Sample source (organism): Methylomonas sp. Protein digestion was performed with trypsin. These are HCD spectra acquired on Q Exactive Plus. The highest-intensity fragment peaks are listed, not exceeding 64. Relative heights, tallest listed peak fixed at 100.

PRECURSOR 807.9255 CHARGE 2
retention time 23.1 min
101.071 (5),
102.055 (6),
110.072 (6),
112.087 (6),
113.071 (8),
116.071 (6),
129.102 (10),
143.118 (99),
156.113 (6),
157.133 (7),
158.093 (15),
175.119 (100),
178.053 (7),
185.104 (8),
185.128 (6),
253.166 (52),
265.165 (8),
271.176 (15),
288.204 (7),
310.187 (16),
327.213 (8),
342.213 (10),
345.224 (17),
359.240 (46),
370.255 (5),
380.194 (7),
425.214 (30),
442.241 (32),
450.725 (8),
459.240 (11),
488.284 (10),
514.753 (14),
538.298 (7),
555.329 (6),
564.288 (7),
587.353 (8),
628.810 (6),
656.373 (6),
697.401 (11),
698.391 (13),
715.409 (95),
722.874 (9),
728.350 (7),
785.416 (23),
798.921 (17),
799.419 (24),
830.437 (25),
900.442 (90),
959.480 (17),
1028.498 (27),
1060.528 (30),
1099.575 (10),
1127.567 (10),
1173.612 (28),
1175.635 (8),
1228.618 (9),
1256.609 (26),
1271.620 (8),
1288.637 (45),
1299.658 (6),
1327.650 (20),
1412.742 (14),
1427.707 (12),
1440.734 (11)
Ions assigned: y1 175.119; y2 288.204; y3 359.240; y4 488.284; y5 587.353; y6 715.409; y7 830.437; y8 959.480; y9 1060.528; y10 1173.612; y11 1288.637; y12++ 722.874; b2 327.213; b3 442.241; b4 555.329; b5 656.373; b6 785.416; b7 900.442; b7++ 450.725; b8 1028.498; b8++ 514.753; b9 1127.567; b9++ 564.288; b10 1256.609; b10++ 628.810; b11 1327.650; b12 1440.734; y1-NH3 158.093; y2-NH3 271.176; y3-NH3 342.213; y6-H2O 697.401; y11-NH3 1271.620; y12-NH3 1427.707; b2-NH3 310.187; b3-NH3 425.214; b4-NH3 538.298; a1 143.118; a9 1099.575; a10 1228.618; a11 1299.658; a12 1412.742; precursor-H2O++ 798.921; precursor-NH3++ 799.419; int AI-CO 157.133; int AI 185.128; Q immonium 101.071; E immonium 102.055; R-NH3 immonium 112.087
First choice: [Carbamidomethyl]-IRDLTEDQVEAIR 0.90
Explained intensity: 86%; Bond coverage: 12 of 12; Source protein: Small ribosomal subunit protein uS13 (rpsM, A0AA91DAA1); Protein positions: 45-57; Observed mass: 1613.836 Da; Stretches of unproven order: none